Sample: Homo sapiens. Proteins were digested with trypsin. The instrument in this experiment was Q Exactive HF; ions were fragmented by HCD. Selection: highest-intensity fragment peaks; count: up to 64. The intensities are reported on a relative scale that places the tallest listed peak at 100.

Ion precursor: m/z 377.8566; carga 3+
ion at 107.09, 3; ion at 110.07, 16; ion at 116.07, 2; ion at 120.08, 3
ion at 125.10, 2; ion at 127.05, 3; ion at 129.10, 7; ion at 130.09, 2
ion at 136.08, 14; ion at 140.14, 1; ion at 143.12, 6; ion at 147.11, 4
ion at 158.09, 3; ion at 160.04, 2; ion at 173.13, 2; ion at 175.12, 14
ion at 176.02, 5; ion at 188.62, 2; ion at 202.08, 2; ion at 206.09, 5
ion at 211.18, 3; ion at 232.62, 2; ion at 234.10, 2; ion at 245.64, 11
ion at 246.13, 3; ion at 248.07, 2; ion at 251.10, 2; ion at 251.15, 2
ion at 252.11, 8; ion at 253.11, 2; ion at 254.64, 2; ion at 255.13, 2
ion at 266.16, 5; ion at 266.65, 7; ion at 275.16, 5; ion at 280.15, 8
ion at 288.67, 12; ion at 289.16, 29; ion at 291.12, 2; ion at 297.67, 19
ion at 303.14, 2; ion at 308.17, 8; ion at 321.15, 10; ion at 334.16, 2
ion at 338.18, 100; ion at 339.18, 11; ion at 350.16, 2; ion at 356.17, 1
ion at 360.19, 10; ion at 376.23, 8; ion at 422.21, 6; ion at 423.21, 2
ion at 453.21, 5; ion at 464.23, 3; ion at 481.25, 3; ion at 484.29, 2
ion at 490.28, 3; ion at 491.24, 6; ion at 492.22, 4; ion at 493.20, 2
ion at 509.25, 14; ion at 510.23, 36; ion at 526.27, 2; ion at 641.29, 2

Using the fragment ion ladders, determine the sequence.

A neutral mass of 1130.548 Da follows from the precursor at m/z 377.8566 with charge 3+.

In the y series, reading runs from the C-terminus and begins at water plus a proton (19.018):
y1 175.12: +156.10 = R
y2 338.18: +163.06 = Y
y3 453.21: +115.03 = D
y4 510.23: +57.02 = G
Last y -> MH+ (whole peptide): 621.33 = an unresolved gap

b series | from N-terminus | start H+ (1.007):
b(n) 308.17: +307.16 = an unresolved gap
b(n) 422.21: +114.04 = N
b(n) 509.25: +87.04 = S

From b 509.25, y 510.23 and the neutral mass: 113.08 = L/I

That gives (307.16 Da)NSLGDYR; these steps do not settle the rest. Leu and Ile weigh the same, so both are written L.

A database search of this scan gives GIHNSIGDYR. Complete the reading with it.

- GIH: calculated 307.164, observed 307.16
Calculated mass 1130.547 Da; observed 1130.548 Da.

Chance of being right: 0.99
Peak annotations: immonium H (110.07); immonium Y (136.08); a2 (143.12); y1-17 (158.09); y1 (175.12); internal-NS (202.08); internal-HN (252.11); b3 (308.17); y2 (338.18); b4 (422.21); y3 (453.21); b5-18 (491.24); b5-17 (492.22); y4-17 (493.20); b5 (509.25); y4 (510.23)